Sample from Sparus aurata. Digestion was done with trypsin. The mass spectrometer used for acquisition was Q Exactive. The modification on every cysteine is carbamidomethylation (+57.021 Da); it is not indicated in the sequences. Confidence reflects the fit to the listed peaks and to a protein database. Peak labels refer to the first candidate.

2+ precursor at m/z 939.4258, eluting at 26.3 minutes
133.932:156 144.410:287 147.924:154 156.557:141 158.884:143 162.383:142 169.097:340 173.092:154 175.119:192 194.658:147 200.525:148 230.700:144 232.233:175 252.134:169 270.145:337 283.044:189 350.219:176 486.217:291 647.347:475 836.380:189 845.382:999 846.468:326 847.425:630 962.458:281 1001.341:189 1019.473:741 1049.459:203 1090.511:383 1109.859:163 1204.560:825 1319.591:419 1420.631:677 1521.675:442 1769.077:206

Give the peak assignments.
ion	m/z
PA internal	169.097
AT internal	173.092
y1+	175.119
PAT-H2O internal	252.134
PAT internal	270.145
PATTD internal	486.217
y7+	647.347
y19-H2O++	836.380
y19++	845.382
y9+	847.425
y10+	962.458
y11+	1019.473
y12+	1090.511
y14+	1204.560
y15+	1319.591
y16+	1420.631
y17+	1521.675

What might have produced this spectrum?
TSPATTDGGAGDAETATAAGR - 99%

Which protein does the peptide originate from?
Apoptotic chromatin condensation inducer 1b (acin1b, A0A671UR52), residues 690 to 710.